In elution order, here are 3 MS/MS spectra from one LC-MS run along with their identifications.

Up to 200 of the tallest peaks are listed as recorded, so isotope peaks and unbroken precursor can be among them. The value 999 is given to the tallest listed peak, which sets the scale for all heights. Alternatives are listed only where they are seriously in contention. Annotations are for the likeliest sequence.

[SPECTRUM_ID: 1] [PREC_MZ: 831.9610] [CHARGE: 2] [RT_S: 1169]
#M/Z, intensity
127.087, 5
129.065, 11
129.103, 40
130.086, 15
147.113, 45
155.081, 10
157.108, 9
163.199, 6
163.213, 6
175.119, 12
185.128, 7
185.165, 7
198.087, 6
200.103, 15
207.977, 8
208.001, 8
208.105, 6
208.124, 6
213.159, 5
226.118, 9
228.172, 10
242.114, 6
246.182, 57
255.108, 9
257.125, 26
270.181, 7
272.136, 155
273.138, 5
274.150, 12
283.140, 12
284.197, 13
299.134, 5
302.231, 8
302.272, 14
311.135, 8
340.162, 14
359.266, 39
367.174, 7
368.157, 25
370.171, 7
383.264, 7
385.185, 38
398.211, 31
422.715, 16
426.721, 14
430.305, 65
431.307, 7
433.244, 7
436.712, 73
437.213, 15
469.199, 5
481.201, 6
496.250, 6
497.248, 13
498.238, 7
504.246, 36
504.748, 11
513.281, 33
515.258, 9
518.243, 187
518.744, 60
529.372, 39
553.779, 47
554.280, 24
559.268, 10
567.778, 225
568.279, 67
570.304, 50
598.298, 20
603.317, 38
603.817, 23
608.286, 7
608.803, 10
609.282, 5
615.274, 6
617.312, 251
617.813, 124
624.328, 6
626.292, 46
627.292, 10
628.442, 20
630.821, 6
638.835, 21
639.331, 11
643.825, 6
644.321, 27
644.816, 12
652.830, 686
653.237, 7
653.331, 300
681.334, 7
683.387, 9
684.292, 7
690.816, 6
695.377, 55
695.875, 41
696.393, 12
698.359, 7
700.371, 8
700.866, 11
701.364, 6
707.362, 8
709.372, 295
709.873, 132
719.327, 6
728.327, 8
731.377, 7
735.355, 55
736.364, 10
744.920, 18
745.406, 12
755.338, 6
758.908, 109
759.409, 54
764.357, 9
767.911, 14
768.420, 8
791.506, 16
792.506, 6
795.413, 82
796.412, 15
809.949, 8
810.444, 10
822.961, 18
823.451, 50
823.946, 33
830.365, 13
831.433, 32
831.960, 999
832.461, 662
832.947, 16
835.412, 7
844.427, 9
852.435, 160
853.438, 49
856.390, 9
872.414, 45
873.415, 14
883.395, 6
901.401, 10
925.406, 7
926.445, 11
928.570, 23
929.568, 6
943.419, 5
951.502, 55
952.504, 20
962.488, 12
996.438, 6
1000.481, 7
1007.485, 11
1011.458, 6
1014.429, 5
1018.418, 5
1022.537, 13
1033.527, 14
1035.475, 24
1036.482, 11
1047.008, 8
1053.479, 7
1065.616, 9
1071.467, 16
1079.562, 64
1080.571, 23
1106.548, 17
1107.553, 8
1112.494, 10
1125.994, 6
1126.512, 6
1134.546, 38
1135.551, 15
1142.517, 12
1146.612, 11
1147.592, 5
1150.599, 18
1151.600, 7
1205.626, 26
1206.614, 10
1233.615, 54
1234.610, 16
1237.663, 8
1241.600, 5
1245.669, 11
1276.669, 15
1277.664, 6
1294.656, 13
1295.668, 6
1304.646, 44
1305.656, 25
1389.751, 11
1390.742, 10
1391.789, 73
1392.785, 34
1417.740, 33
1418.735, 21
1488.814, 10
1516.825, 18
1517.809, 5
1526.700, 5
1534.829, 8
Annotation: y1 +K = 147.113 | y2 +V = 246.182 | y3 +L = 359.266 | y4 +A = 430.305 | y5 +V = 529.372 | y6 +V = 628.442 | y7 +Y = 791.506 | y8 +H = 928.570 | y9 +H = 1065.616 | y12 +PQT = 1391.789 | y12^2 = 696.393 | b2 +RD = 272.136 | b4 +PQ = 497.248 | b5 +T = 598.298 | b6 +H = 735.355 | b7 +H = 872.414 | b7^2 = 436.712 | b8 +Y = 1035.475 | b8^2 = 518.243 | b9 +V = 1134.546 | b9^2 = 567.778 | b10 +V = 1233.615 | b10^2 = 617.312 | b11 +A = 1304.646 | b11^2 = 652.830 | b12 +L = 1417.740 | b12^2 = 709.372 | b13^2 +V = 758.908 | y1-H2O = 129.103 | y1-NH3 = 130.086 | y2-H2O = 228.172 | y13-H2O = 1488.814 | b2-NH3 = 255.108 | b9-NH3^2 = 559.268 | b10-NH3^2 = 608.803 | b11-H2O^2 = 643.825 | b11-NH3^2 = 644.321 | b12-H2O^2 = 700.371 | b12-NH3^2 = 700.866 | a5 = 570.304 | a6 = 707.362 | a8 = 1007.485 | a9 = 1106.548 | a10 = 1205.626 | a12 = 1389.751 | parent-H2O^2 = 822.961 | parent-NH3^2 = 823.451 | parent^2 = 831.960 | internal-AL = 185.128 | internal-LV-CO = 185.165 | internal-LV = 213.159 | internal-PQ = 226.118 | internal-VVA = 270.181 | internal-VAL = 284.197 | internal-QTH = 367.174 | internal-VVAL = 383.264 | internal-YVVA = 433.244 | b2 iso1 = 273.138 | y4 iso1 = 431.307 | b7^2 iso1 = 437.213 | b8^2 iso1 = 518.744 | b9^2 iso1 = 568.279 | b10^2 iso1 = 617.813 | b11^2 iso1 = 653.331 | b12-NH3^2 iso1 = 701.364 | b12^2 iso1 = 709.873 | b6 iso1 = 736.364 | b13^2 iso1 = 759.409 | y7 iso1 = 792.506 | parent-NH3^2 iso1 = 823.946 | parent^2 iso1 = 832.461 | b7 iso1 = 873.415 | y8 iso1 = 929.568 | b8 iso1 = 1036.482 | a9 iso1 = 1107.553 | b9 iso1 = 1135.551 | b10 iso1 = 1234.610 | b11 iso1 = 1305.656 | y12 iso1 = 1392.785 | b12 iso1 = 1418.735
Match: RDPQTHHYVVALVK
Conf.: confident, 99%
Cleavages seen: 11 of 13; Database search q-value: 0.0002; Protein match: Serotransferrin (TF, A0A5F5PPA5); Taxon: Equus caballus

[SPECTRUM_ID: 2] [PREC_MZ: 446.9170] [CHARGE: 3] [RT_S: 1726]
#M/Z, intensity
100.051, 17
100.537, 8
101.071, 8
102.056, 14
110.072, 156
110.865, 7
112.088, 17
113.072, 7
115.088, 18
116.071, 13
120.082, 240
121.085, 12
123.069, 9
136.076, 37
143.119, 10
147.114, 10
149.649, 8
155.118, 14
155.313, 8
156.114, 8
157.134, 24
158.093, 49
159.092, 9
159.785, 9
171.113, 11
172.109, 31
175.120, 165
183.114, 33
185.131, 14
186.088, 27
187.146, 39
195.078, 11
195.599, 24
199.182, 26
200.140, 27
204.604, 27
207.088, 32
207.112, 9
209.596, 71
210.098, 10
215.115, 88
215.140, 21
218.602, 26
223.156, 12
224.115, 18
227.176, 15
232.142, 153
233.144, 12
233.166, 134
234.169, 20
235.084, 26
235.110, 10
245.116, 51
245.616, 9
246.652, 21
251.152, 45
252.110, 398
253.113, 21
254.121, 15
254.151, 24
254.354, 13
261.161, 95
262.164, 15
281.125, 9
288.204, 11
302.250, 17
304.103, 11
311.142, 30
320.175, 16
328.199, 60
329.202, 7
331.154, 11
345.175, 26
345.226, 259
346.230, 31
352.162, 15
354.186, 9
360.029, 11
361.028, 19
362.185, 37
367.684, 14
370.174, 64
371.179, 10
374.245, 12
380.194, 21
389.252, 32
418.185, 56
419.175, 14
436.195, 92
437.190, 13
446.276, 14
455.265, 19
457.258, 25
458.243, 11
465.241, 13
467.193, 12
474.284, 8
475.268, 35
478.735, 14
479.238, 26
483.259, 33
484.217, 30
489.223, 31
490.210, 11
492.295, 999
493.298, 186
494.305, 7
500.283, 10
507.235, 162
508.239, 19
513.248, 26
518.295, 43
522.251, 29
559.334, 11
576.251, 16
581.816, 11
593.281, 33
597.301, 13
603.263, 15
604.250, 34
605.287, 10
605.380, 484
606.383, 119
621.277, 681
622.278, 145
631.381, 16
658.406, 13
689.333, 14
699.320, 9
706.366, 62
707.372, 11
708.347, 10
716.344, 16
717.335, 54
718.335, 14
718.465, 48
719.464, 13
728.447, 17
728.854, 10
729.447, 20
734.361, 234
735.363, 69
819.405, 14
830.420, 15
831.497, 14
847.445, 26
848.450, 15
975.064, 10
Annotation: y1 +R = 175.120 | y2 +G = 232.142 | y3 +L = 345.226 | y4 +F = 492.295 | y4^2 = 246.652 | y5 +L = 605.380 | y6 +I = 718.465 | b2 +HN = 252.110 | b4 +PS = 436.195 | b4^2 = 218.602 | b5 +A = 507.235 | b5^2 = 254.121 | b6 +N = 621.277 | b6^2 = 311.142 | b7 +I = 734.361 | b7^2 = 367.684 | b8 +L = 847.445 | y1-NH3 = 158.093 | y2-NH3 = 215.115 | y3-NH3 = 328.199 | y4-H2O = 474.284 | y4-NH3 = 475.268 | b2-NH3 = 235.084 | b3-H2O = 331.154 | b4-H2O = 418.185 | b4-H2O^2 = 209.596 | b5-H2O = 489.223 | b5-NH3 = 490.210 | b5-H2O^2 = 245.116 | b6-H2O = 603.263 | b6-NH3 = 604.250 | b7-H2O = 716.344 | b7-NH3 = 717.335 | b8-NH3 = 830.420 | a2 = 224.115 | a5 = 479.238 | a6 = 593.281 | a7 = 706.366 | internal-LG-CO = 143.119 | internal-LG = 171.113 | internal-AN = 186.088 | internal-IL-CO = 199.182 | internal-IL = 227.176 | internal-LF-CO = 233.166 | internal-LF = 261.161 | internal-NPSA = 370.174 | internal-ILF = 374.245 | internal-PSANI = 483.259 | imm. H = 110.072 | imm. R-NH3 = 112.088 | imm. F = 120.082 | imm. F iso1 = 121.085 | b4-H2O^2 iso1 = 210.098 | y2 iso1 = 233.144 | internal-LF-CO iso1 = 234.169 | b5-H2O^2 iso1 = 245.616 | b2 iso1 = 253.113 | internal-LF iso1 = 262.164 | y3-NH3 iso1 = 329.202 | y3 iso1 = 346.230 | internal-NPSA iso1 = 371.179 | y4 iso1 = 493.298 | y4 iso2 = 494.305 | b5 iso1 = 508.239 | y5 iso1 = 606.383 | b6 iso1 = 622.278 | a7 iso1 = 707.372 | b7-NH3 iso1 = 718.335 | y6 iso1 = 719.464 | b7 iso1 = 735.363 | b8 iso1 = 848.450
Match: HNPSANILFLGR
Conf.: confident, 99%
Cleavages seen: 9 of 11; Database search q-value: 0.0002

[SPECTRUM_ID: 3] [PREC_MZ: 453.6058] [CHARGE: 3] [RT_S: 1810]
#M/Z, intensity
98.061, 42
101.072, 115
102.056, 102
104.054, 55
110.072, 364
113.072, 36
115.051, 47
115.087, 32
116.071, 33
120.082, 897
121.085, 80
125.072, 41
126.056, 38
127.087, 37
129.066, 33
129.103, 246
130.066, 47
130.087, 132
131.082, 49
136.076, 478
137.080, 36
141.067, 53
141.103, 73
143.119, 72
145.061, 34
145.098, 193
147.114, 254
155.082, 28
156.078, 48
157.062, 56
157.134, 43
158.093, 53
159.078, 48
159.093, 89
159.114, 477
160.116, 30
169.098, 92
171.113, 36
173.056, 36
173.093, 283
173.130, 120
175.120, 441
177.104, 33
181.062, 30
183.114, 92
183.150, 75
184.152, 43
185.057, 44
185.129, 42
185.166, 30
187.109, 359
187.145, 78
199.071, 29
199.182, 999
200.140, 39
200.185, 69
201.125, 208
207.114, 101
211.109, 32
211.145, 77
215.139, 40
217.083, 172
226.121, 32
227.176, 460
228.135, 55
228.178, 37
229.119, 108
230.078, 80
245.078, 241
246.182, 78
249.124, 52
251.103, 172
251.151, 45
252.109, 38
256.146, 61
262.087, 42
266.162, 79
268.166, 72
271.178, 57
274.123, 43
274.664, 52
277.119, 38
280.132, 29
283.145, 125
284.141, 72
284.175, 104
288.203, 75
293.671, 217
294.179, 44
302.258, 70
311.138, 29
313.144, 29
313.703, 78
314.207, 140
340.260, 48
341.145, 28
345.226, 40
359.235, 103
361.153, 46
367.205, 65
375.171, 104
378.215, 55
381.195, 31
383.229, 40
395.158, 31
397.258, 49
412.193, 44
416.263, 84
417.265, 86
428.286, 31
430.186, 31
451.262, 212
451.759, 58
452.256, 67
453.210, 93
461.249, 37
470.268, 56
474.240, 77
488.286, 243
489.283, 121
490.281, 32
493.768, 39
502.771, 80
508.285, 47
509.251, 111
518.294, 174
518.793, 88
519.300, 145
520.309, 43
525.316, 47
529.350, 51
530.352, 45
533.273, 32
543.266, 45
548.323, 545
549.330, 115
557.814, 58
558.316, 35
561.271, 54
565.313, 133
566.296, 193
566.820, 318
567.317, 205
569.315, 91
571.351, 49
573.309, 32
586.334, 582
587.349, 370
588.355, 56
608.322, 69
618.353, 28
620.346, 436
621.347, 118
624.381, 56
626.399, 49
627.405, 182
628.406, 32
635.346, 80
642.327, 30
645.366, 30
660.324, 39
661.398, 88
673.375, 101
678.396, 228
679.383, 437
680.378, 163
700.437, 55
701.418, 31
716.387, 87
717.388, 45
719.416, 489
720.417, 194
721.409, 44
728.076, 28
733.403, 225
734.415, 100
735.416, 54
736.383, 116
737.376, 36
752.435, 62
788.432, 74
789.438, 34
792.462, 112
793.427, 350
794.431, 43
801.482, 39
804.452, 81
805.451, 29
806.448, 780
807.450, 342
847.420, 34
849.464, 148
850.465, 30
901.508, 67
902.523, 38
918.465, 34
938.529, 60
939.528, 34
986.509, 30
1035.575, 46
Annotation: y1 +K = 147.114 | y2 +H = 284.175 | y3 +I = 397.258 | y4 +Q = 525.316 | y5 +V = 624.381 | y7 +WQ = 938.529 | y8 +P = 1035.575 | y8^2 = 518.294 | y9^2 +P = 566.820 | y9^3 = 378.215 | b2 +LL = 227.176 | y1-H2O = 129.103 | y1-NH3 = 130.087 | y2-H2O = 266.162 | y4-NH3 = 508.285 | y7-NH3^2 = 461.249 | a2 = 199.182 | imm. Q = 101.072 | imm. H = 110.072 | imm. W = 159.093 | a2 iso1 = 200.185 | b2 iso1 = 228.178 | y8^2 iso1 = 518.793 | y9^2 iso1 = 567.317 | y7 iso1 = 939.528
Match: LLPPWQVQIHK
Conf.: confident, 99%
Cleavages seen: 8 of 10; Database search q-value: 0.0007; Protein match: V-type proton ATPase subunit a (TCIRG1, F6T0R5); Taxon: Equus caballus

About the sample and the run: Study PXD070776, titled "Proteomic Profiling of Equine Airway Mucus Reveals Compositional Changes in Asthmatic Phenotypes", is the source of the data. Organism(s): Equus caballus. Alcian Blue precipitation of mucus from cell-free BALF, resolubilisation, dialysis, FASP with Lys-C/trypsin digestion, C18 StageTip desalting; nano-LC (PepMap C18, 50 cm) on Q Exactive HF, data-dependent top-15, label-free quantification. Conditions of this sample: material: airway mucus from bronchoalveolar lavage fluid; extract: Alcian Blue precipitated mucus pellet, FASP tryptic digest. The peptides come from proteins digested with trypsin. The fragmentation method was HCD, and the measurements were made on Q Exactive HF.